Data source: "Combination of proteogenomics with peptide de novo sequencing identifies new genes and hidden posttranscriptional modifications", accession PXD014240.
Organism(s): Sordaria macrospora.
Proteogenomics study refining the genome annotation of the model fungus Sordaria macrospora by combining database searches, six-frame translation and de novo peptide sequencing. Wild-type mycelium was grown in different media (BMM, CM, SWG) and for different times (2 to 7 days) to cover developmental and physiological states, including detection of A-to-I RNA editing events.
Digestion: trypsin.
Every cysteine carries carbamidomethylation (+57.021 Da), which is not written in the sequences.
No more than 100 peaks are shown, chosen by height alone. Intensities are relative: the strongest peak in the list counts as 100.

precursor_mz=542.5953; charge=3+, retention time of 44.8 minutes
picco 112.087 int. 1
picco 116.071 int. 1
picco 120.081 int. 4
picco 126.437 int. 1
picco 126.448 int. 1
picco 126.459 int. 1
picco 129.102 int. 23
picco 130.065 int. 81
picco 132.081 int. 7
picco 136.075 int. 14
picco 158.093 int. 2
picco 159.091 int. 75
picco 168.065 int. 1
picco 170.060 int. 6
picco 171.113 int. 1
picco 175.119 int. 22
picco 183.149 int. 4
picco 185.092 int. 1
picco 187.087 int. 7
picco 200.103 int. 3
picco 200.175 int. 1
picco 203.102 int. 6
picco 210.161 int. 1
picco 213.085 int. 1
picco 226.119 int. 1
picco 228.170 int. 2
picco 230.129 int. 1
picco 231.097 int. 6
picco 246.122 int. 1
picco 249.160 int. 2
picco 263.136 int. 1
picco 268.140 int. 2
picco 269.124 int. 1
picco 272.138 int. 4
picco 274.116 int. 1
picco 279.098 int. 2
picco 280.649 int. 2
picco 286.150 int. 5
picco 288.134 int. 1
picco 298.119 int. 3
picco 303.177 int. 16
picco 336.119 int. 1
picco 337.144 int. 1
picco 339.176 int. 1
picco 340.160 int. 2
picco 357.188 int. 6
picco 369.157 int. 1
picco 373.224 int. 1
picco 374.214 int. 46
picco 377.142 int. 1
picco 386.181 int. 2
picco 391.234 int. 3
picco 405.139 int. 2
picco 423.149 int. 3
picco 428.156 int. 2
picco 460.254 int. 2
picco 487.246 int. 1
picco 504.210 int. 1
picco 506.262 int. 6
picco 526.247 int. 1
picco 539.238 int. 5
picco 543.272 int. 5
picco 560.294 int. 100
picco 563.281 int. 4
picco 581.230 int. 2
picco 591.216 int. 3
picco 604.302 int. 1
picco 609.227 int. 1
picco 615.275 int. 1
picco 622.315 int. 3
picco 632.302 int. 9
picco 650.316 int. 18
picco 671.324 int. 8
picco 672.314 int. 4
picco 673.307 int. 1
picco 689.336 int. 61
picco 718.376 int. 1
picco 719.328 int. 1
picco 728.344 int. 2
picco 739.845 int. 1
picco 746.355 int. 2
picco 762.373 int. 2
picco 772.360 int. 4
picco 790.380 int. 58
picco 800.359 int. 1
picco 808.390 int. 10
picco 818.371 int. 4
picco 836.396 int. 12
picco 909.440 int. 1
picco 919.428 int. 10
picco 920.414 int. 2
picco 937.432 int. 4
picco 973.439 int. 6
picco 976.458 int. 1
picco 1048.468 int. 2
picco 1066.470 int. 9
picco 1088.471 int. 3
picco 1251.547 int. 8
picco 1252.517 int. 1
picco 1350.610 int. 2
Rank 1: KVYDGSWTEWAQR - near certain
PTMs: none | Error: +0.4 ppm | Matched intensity: 71% | Species: Sordaria macrospora | Residues the ladder does not order: K1-V2
Fragment matches: y1 +R at 175.119 | y2 +Q at 303.177 | y3 +A at 374.214 | y4 +W at 560.294 | y4++ at 280.649 | y5 +E at 689.336 | y6 +T at 790.380 | y7 +W at 976.458 | b2 +KV at 228.170 | b3 +Y at 391.234 | b4 +D at 506.262 | b5 +G at 563.281 | b6 +S at 650.316 | b7 +W at 836.396 | b8 +T at 937.432 | b9 +E at 1066.470 | y1-NH3 at 158.093 | y2-NH3 at 286.150 | y3-NH3 at 357.188 | y4-NH3++ at 272.138 | y5-H2O at 671.324 | y5-NH3 at 672.314 | b2-H2O at 210.161 | b3-H2O at 373.224 | b6-H2O at 632.302 | b7-H2O at 818.371 | b8-H2O at 919.428 | b8-NH3 at 920.414 | b9-H2O at 1048.468 | a2 at 200.175 | a6 at 622.315 | a8 at 909.440 | internal AQ at 200.103 | internal TE-CO at 203.102 | internal TE-H2O at 213.085 | internal TE at 231.097 | internal SW-CO at 246.122 | internal SW at 274.116 | internal YD at 279.098 | internal WT at 288.134 | internal YDG at 336.119 | internal WAQ at 386.181 | internal YDGS at 423.149 | internal SWTE at 504.210 | imm R-NH3 at 112.087 | imm Y at 136.075 | imm W at 159.091